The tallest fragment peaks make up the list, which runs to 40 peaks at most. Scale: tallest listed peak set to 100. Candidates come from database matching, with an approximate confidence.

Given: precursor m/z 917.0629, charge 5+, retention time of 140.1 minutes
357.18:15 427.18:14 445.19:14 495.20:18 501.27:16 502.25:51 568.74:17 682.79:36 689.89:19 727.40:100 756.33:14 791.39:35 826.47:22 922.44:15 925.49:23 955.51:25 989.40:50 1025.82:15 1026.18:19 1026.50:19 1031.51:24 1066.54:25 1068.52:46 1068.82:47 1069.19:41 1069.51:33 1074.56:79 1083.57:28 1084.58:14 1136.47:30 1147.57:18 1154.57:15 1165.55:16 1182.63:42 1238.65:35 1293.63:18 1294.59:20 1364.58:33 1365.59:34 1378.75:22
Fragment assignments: 727.40 is y6, 502.25 is y4, 989.40 is b9, 1068.52 is b28(3+), 1182.63 is y10, 682.79 is b12(2+), 1365.59 is b12 isotope, 1364.58 is b12, 1136.47 is b10, 1083.57 is y9, 955.51 is y8, 1066.54 is y9-17, 826.47 is y7, 1378.75 is y12, 689.89 is y12(2+), 495.20 is b9(2+), 568.74 is b10(2+), 357.18 is internal EQV, 1025.82 is b27(3+), 756.33 is b13(2+)
Suggested sequence: RPTADDSMDFLDFVTAKPEKPEQVVEEQPVVQEVPKPEEK
Confidence: fairly confident, 90%
Close rivals: none
PTMs: none
Elemental formula: C202H318N50O69S
Monoisotopic mass: 4580.2632 Da
Cleavages seen: 12 of 39
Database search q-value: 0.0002
Species: Caenorhabditis elegans
Stretches of unproven order: R1-D9, L11-D12, V14-E27, P29-V30, P35-K36, P37-K40

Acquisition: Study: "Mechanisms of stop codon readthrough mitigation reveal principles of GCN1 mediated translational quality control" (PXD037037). Species listed for the study: Caenorhabditis elegans and Homo sapiens. Worm lysates were used for GFP-Trap or UV-crosslinked biotinylated-probe mRNA pull-down. Bound proteins were digested on-bead with the iST kit (trypsin) and measured label-free on a Q Exactive HF. The peptides come from proteins digested with trypsin. Spectra were acquired by HCD fragmentation; the instrument was Q Exactive HF.